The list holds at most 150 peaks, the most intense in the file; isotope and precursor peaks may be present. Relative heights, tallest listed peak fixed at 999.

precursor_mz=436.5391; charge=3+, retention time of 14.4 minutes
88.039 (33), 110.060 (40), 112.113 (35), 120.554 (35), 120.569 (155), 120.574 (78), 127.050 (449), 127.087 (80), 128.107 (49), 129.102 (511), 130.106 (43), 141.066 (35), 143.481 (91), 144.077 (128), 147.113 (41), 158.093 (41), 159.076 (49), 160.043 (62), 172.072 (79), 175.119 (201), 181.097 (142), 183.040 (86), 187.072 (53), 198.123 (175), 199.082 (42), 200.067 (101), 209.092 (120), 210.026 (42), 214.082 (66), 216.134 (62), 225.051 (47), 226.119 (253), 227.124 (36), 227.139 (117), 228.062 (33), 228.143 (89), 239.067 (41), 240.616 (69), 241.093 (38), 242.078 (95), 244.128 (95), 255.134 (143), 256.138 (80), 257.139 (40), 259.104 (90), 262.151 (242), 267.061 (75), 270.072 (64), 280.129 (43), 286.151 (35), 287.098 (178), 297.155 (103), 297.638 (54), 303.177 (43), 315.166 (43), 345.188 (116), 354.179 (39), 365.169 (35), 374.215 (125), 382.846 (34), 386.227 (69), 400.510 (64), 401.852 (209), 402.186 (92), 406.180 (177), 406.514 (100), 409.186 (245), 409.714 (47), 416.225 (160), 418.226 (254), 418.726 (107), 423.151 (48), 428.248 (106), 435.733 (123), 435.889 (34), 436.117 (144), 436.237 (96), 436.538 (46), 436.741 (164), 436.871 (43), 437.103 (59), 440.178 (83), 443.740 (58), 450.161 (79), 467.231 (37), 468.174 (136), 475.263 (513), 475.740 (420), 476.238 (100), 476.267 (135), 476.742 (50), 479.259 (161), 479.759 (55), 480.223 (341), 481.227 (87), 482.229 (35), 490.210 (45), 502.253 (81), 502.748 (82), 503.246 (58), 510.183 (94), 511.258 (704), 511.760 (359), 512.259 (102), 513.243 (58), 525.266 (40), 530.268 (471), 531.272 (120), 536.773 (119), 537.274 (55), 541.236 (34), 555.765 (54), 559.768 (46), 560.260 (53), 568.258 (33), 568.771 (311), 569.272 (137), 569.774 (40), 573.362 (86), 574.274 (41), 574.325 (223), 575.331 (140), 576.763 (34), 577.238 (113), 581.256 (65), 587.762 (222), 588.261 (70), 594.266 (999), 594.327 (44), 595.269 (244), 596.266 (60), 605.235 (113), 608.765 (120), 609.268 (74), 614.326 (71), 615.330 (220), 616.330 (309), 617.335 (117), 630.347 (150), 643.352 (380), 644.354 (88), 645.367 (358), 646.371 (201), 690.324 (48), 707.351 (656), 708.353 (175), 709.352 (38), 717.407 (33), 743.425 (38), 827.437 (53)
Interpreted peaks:
- 88.039: imm(D)
- 144.077: a1
- 158.093: y1-NH3
- 172.072: b1
- 175.119: y1
- 240.616: y4^2+
- 259.104: a2
- 262.151: y2
- 270.072: b2-NH3
- 287.098: b2
- 297.638: y5^2+
- 315.166: int ADK
- 345.188: y3-CH4SO
- 354.179: y6^2+
- 386.227: y7-CH4SO^2+
- 406.180: b7-NH3^2+
- 409.186: y3
- 409.714: y7-NH3^2+
- 416.225: y4-CH4SO
- 418.226: y7^2+
- 418.726: y7^2+ 13C
- 428.248: int ADKI
- 436.538: parent^3+
- 436.871: parent^3+ 13C
- 443.740: y8-CH4SO^2+
- 467.231: y8-NH3^2+
- 475.740: y8^2+
- 476.238: y8^2+ 13C
- 476.742: y8^2+ 13C2
- 479.259: y9-CH4SO^2+
- 479.759: y9-CH4SO^2+ 13C
- 480.223: y4
- 481.227: y4 13C
- 482.229: y4 13C2
- 502.253: y9-H2O^2+
- 502.748: y9-NH3^2+
- 503.246: y9-NH3^2+ 13C
- 511.258: y9^2+
- 511.760: y9^2+ 13C
- 512.259: y9^2+ 13C2
- 530.268: y5-CH4SO
- 531.272: y5-CH4SO 13C
- 536.773: y10-CH4SO^2+
- 537.274: y10-CH4SO^2+ 13C
- 559.768: y10-H2O^2+
- 560.260: y10-NH3^2+
- 568.771: y10^2+
- 569.272: y10^2+ 13C
- 569.774: y10^2+ 13C2
- 577.238: y5-NH3
- 594.266: y5
- 595.269: y5 13C
- 643.352: y6-CH4SO
- 644.354: y6-CH4SO 13C
- 690.324: y6-NH3
- 707.351: y6
- 708.353: y6 13C
- 709.352: y6 13C2
Putative peptide: [+57.0215]-NDADKINAM[+15.9949]SR
ID confidence: highly likely
Calculated mass: 1306.5936 Da
Bonds covered: 10 of 10
Protein: Condensin complex subunit capg-1 (capg-1, G5EFJ4)
Protein positions: 519-529
Organism: Caenorhabditis elegans
Measured neutral mass: 1306.595 Da

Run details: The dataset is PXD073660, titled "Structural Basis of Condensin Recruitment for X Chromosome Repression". Material from Caenorhabditis elegans was analysed. The peptides come from proteins digested with trypsin. Spectrometer: Orbitrap Ascend.